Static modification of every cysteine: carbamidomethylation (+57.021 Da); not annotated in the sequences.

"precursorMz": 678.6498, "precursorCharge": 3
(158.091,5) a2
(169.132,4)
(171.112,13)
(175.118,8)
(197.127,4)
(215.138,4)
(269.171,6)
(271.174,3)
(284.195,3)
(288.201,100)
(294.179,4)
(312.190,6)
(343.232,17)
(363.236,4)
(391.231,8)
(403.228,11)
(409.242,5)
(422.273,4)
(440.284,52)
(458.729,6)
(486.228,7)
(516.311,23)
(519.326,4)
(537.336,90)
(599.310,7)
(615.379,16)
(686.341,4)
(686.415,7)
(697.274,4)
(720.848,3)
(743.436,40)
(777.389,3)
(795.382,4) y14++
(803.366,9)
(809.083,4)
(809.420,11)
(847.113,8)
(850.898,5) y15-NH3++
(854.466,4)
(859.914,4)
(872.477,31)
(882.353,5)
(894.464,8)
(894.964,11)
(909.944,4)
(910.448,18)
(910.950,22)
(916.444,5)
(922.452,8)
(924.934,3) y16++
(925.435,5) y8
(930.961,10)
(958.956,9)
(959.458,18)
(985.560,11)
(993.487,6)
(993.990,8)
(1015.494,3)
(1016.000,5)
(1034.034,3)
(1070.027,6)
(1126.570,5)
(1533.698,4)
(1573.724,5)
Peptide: NAMQDLIDHAINHADNNK [0.60]
Neutral mass: 2032.928 Da

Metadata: enzyme=trypsin. How were the spectra acquired? On Orbitrap Fusion Lumos, using HCD.